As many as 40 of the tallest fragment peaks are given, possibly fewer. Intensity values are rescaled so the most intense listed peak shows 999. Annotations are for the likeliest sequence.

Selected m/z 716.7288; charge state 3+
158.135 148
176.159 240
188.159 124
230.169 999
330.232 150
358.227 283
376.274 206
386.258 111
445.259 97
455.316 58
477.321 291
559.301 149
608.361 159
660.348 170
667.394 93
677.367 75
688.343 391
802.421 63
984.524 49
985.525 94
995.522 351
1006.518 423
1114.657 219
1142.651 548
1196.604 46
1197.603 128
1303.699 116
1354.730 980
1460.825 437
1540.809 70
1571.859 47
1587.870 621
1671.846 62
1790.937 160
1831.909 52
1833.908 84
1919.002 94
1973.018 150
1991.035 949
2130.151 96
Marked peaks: 230.169 is intact tag; 330.232 is a1; 358.227 is b1; 376.274 is y1; 445.259 is b2; 455.316 is internal PK[TMT6plex]; 477.321 is y2; 559.301 is b3; 608.361 is y3; 660.348 is a4; 667.394 is internal PK[TMT6plex]PD; 688.343 is b4; 1006.518 is y6; 1114.657 is a6; 1142.651 is b6; 1354.730 is b8; 1460.825 is y8; 1540.809 is b9; 1571.859 is y9-H2O; 1671.846 is b10; 1790.937 is y11
Match: [TMT6plex]-QSNEPK[TMT6plex]PDWMTK[TMT6plex], probability 99%
Modified residues: a TMT 6/10/11-plex tag on the N-terminus, a TMT 6/10/11-plex tag on K6 and a TMT 6/10/11-plex tag on K12
Molecular formula: C87[13C]12H157N20[15N]3O27S
Calculated monoisotopic mass: 2147.1654 Da
Error: -0.4 ppm
Intensity explained: 63%
Cleavages seen: 9 of 11
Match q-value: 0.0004
Taxon: Nematostella vectensis

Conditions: The biological source of the sample is Nematostella vectensis. Sample conditions: material: decellularized mesoglea (extracellular matrix). Cleaved with trypsin. Instrument for these spectra: Q Exactive.